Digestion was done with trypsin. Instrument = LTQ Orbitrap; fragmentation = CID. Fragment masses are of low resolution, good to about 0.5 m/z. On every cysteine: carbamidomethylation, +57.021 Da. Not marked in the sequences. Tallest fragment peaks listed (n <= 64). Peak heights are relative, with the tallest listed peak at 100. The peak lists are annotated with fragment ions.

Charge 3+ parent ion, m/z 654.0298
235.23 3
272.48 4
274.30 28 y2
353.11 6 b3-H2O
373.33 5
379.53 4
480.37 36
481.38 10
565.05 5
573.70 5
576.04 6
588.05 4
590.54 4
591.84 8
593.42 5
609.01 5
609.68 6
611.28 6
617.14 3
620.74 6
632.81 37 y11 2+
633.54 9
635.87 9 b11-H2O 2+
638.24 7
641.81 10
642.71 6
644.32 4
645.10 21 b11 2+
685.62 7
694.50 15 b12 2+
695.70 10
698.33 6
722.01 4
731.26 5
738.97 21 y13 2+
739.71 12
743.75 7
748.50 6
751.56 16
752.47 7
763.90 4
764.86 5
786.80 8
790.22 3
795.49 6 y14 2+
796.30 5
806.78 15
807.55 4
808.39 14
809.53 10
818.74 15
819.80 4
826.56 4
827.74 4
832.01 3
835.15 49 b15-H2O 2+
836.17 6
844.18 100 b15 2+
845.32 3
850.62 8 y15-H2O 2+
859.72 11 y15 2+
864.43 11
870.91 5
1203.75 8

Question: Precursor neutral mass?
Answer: 1959.068 Da, from (m/z − 1.00728) × 3.

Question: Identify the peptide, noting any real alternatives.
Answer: ELQLPDIRDHAVAIDVR
Probability correct: 0.99

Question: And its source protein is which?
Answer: Probable phosphoketolase (GUK36_31700, A0A444IER3, Rhizobium leguminosarum), residues 375 to 391.

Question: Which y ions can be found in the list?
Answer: y2, y11, y13, y14 and y15.